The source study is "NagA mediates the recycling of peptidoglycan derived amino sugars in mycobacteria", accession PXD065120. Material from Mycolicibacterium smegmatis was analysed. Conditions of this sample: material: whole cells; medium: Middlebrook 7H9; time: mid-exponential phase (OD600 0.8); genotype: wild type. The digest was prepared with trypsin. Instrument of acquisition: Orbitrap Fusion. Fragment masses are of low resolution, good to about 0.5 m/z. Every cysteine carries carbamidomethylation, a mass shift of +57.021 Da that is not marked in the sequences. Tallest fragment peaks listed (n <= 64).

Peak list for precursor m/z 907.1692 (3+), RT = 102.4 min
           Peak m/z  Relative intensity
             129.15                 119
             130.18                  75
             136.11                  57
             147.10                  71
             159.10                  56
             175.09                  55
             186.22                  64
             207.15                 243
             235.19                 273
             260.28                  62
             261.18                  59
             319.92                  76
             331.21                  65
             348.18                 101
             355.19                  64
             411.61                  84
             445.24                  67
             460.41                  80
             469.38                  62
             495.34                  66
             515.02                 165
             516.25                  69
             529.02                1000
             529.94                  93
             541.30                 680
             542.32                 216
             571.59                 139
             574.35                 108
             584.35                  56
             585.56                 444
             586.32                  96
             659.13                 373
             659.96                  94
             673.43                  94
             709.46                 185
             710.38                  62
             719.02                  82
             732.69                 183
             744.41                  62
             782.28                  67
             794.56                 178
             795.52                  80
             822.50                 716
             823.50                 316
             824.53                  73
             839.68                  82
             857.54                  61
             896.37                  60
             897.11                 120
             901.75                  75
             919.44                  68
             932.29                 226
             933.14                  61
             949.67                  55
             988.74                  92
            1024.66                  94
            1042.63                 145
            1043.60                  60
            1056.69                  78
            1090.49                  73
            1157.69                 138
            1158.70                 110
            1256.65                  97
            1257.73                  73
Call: RVLGDPALPHLFFVDGGALAVENALK, very strong
Chemical formula: C126H199N33O34
Calculated mass: 2718.4857 Da
Error: +0.0 ppm
Explained intensity: 71%
Species: Mycolicibacterium smegmatis
Residues whose order the peaks leave open: R1-D5, G16-A18
Fragment matches: 129.15: a1 or y1-H2O, 147.10: y1, 260.28: y2, 319.92: b6 2+, 331.21: y3, 355.19: b7 2+, 445.24: y4, 460.41: b9 2+, 529.02: b10 2+, 541.30: b5, 542.32: b5 M+1, 574.35: y5, 585.56: b11 2+, 659.13: b12 2+, 673.43: y6, 709.46: b7, 710.38: b7 M+1, 732.69: b13 2+, 744.41: y7, 794.56: a8, 822.50: b8, 823.50: b8 M+1, 839.68: b15 2+, 857.54: y8, 919.44: b9, 932.29: b18 2+, 949.67: y18 2+, 988.74: b19 2+, 1042.63: y11, 1043.60: y11 M+1, 1056.69: b10, 1157.69: y12, 1158.70: y12 M+1, 1256.65: y13, 1257.73: y13 M+1